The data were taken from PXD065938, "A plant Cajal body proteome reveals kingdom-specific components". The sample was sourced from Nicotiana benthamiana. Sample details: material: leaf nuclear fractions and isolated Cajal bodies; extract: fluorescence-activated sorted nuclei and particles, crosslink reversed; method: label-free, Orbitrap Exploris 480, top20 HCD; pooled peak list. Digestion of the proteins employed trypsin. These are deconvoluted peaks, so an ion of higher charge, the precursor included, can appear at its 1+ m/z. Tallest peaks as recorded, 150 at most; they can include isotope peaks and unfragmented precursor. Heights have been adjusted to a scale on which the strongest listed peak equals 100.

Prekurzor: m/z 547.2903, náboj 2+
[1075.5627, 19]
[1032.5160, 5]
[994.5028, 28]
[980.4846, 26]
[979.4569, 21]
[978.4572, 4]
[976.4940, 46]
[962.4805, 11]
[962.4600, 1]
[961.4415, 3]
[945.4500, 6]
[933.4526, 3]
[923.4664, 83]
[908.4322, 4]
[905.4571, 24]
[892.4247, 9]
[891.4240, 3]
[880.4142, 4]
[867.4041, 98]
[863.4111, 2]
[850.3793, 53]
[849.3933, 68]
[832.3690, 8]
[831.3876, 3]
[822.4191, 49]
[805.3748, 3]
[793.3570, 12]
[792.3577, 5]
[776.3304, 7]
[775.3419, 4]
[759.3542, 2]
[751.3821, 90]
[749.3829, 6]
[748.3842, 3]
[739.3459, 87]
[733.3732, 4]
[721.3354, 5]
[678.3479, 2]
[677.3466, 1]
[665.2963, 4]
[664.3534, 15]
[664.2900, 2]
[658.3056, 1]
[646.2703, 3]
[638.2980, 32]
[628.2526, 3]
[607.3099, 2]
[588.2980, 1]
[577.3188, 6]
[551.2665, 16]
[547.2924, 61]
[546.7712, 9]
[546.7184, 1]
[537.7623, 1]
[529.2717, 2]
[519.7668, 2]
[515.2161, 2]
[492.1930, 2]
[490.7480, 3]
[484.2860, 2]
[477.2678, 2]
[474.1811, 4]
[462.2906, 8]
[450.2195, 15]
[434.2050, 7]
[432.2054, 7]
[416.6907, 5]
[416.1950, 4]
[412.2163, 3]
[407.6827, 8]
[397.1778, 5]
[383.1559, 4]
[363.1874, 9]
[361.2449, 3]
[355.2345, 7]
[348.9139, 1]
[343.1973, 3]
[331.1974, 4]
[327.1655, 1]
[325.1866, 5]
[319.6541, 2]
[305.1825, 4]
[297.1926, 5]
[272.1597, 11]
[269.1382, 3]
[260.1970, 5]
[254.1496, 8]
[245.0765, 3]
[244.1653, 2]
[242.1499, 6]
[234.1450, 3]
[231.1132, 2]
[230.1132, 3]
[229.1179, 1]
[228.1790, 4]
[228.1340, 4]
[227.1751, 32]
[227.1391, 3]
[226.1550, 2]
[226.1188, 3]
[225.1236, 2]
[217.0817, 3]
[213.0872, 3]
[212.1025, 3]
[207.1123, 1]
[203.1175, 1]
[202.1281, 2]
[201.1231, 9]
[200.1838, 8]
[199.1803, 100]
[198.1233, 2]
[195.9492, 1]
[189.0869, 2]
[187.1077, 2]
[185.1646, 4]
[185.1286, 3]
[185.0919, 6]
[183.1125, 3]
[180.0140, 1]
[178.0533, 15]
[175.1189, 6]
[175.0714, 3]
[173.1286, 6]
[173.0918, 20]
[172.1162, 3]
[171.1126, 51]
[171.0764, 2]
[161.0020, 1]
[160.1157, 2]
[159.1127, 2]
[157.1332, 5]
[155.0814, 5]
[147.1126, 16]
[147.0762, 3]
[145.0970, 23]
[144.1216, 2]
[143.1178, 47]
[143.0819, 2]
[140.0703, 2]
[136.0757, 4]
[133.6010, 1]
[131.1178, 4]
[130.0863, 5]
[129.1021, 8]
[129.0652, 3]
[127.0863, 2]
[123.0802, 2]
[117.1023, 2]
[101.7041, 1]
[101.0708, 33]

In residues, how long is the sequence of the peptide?
The peptide is 11 residues long.

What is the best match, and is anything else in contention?
VATASSDTTIK
Certainty: confident

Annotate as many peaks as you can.
129.10 -> y1-H2O | 130.09 -> y1-NH3 | 143.12 -> a2 | 144.12 -> a2 M+1 | 147.11 -> y1 | 171.11 -> b2 | 172.12 -> b2 M+1 | 244.17 -> a3 | 254.15 -> b3-H2O | 260.20 -> y2 | 272.16 -> b3 | 325.19 -> b4-H2O | 343.20 -> b4 | 361.24 -> y3 | 412.22 -> b5-H2O | 462.29 -> y4 | 547.29 -> p^2+ | 577.32 -> y5 | 664.35 -> y6 | 733.37 -> y7-H2O | 751.38 -> y7 | 822.42 -> y8 | 905.46 -> y9-H2O | 923.47 -> y9 | 976.49 -> y10-H2O | 994.50 -> y10

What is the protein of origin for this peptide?
Protein transport protein SEC13 homolog B (LOC107777830, A0A1S3YMF9, Nicotiana tabacum), residues 26 to 36; the same sequence is also encoded elsewhere (other genes: 2).

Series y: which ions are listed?
y1, y2, y3, y4, y5, y6, y7, y8, y9 and y10.

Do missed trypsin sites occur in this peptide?
It has none.